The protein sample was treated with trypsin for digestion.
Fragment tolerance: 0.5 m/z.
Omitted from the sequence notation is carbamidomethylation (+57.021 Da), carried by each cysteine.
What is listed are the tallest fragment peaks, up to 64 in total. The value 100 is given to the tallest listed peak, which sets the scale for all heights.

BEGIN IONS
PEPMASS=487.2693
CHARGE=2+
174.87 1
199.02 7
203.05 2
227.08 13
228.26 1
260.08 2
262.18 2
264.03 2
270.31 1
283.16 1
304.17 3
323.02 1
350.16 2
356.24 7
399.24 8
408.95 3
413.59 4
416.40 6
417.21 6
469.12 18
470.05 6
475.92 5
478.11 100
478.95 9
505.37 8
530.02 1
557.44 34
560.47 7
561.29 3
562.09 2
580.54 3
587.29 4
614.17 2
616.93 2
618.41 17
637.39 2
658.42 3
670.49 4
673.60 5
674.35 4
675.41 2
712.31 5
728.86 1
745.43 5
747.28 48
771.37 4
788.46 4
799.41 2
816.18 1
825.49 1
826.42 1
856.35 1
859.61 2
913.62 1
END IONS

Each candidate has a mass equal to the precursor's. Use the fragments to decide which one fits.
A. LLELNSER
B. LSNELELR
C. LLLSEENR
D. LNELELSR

A: LLELNSER.

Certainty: 95%
Assignments: precursor-H2O++ 478.11, y(6)+ 747.28, b(4)+ 469.12, y(5)+ 618.41, b(2)+ 227.08, y(4)+ 505.37, b(3)+ 356.24, b(4)+ isotope 470.05, b(6)+ 670.49, y(2)+ 304.17, b(7)+ 799.41